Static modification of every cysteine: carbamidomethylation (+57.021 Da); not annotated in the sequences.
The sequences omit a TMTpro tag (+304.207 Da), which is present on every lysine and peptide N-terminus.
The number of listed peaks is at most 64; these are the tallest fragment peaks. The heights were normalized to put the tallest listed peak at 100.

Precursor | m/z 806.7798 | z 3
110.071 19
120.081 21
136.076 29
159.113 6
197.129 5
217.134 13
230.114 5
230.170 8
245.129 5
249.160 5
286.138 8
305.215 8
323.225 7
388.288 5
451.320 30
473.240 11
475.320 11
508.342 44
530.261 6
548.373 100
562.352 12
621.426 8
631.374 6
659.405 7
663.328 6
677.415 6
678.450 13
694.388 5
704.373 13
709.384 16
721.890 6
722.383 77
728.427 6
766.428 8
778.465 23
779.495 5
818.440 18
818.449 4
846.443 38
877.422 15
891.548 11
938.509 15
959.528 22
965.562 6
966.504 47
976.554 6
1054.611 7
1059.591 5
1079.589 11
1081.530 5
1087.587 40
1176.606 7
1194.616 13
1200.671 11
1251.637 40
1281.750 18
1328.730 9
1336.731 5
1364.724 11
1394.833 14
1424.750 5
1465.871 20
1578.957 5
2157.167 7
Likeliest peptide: GISCPFLDGLYITEPK (99%)
Modified residues: only the fixed ones
Monoisotopic mass: 2417.3162 Da
Backbone bonds with an ion: 13 of 15
Neutral mass: 2417.318 Da
Peak annotations:
451.32: y1 +K
548.37: y2 +P
677.42: y3 +E
778.47: y4 +T
891.55: y5 +I
1054.61: y6 +Y
475.32: b2 +GI
562.35: b3 +S
722.38: b4 +C
966.50: b6 +PF
1079.59: b7 +L
1194.62: b8 +D
1251.64: b9 +G
1364.72: b10 +L
659.41: y3-H2O
704.37: b4-H2O
1176.61: b8-H2O
694.39: a4
938.51: a6
1336.73: a10
217.13: internal PF-CO
245.13: internal PF
286.14: internal LDG
473.24: internal PFLD
530.26: internal PFLDG
120.08: imm. F
136.08: imm. Y
305.22: intact tag

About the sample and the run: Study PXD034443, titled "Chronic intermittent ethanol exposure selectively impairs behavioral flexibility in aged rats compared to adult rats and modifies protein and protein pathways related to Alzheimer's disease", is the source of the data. Biological source: Rattus norvegicus. The sample: material: hippocampus; time: young adult (8 weeks old at start); tmt mix: ethanol gavage and water gavage rats; fraction: 10. Proteins were cut into peptides with trypsin. Acquired on Q Exactive HF.